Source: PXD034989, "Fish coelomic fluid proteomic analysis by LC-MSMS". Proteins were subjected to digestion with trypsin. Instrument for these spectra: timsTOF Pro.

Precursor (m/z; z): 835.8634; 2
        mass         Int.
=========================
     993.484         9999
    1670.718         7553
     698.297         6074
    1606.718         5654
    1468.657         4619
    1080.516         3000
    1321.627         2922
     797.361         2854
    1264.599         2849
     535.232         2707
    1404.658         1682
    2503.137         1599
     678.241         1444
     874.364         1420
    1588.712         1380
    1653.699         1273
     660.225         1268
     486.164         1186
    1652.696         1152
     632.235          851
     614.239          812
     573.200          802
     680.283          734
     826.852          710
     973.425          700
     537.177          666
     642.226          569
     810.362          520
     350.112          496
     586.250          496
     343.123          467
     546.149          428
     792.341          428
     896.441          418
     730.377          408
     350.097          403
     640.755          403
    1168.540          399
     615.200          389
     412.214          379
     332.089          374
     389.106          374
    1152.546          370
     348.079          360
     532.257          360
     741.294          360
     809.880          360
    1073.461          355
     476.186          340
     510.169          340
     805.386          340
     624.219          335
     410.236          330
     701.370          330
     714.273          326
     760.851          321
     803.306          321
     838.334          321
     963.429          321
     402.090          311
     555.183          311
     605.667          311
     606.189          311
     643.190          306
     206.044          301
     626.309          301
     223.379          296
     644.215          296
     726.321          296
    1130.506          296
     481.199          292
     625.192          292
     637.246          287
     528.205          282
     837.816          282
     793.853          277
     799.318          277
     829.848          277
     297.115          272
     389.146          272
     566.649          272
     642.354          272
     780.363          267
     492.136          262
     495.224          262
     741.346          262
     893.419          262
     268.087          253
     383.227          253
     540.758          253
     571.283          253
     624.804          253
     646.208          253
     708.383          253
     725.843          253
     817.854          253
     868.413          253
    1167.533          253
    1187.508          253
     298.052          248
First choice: SDM[+15.9949]GPSSPVVYDTGDK (prob. 0.99)
Mods: oxidation on M3; Calculated monoisotopic mass: 1669.7141 Da; Precursor mass error: -1.1 ppm; Matched intensity: 65%; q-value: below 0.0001; Observed mass: 1669.712 Da; Order not fixed by the main ion series: D12-K16
What each peak is:
mz,ion
993.484,y9
1670.718,p
698.297,y6
1468.657,y14
1080.516,y10
1321.627,y13
797.361,y7
1264.599,y12
535.232,y5
1404.658,y14-CH4SO
678.241,b7
874.364,b9
660.225,b7-H2O
486.164,b5-H2O
614.239,b7-CH4SO
573.200,b6-H2O
680.283,y6-H2O
826.852,p-H2O 2+
973.425,b10
810.362,b9-CH4SO
343.123,b4-CH4SO
792.341,y15 2+
896.441,y8
350.097,b3
332.089,b3-H2O
389.106,b4-H2O
532.257,y10-NH3 2+
726.321,y14-NH3 2+
389.146,int M[+15.9949]GPS
383.227,int SPVV
540.758,y10 2+
725.843,y14-H2O 2+
1167.533,y11
1187.508,b12-CH4SO